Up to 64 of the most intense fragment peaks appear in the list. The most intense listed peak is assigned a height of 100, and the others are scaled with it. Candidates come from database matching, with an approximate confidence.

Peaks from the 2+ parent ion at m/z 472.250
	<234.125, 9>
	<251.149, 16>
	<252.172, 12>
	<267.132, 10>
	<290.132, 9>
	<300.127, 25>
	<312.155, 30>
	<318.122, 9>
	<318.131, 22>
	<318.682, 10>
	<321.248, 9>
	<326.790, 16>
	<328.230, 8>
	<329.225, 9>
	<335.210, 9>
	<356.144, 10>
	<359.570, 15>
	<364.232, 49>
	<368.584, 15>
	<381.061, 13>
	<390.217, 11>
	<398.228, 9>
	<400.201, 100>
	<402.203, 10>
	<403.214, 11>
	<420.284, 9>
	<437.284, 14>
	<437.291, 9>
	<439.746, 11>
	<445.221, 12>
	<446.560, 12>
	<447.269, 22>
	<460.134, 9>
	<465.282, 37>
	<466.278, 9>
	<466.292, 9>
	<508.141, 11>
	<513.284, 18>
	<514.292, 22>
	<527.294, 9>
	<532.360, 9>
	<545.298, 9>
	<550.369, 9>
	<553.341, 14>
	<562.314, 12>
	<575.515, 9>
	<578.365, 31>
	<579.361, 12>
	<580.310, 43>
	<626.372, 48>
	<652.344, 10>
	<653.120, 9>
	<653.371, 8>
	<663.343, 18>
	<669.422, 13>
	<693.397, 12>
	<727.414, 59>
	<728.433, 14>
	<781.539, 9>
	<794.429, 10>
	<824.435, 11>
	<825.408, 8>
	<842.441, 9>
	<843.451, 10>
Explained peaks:
- 400.201: y3
- 513.284: y4
- 626.372: y5
- 727.414: y6
- 842.441: y7
- 318.131: b3
- 794.429: b7
- 824.435: y7-H2O
- 663.343: b6-H2O
- 290.132: a3
- 364.232: int. LIH
- 465.282: int. TLIH
Proposed peptides:
1) TDTLIHLM (0.99)
Modifications: none | Molecular formula: C41H70N10O13S | Theoretical neutral mass: 942.4845 Da | Intensity explained: 37% | Bonds covered: 6 of 7 | Protein: Estrogen receptor (Esr1, P19785) | Protein positions: 487-494 | Taxon: Mus musculus

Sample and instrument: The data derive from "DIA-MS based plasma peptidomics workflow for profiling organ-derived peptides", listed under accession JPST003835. The specimen is from Mus musculus. The sample: material: plasma; extract: endogenous peptide extract. The peptides under study were measured in the absence of a protease digestion step. Mass spectrometer used: timsTOF HT.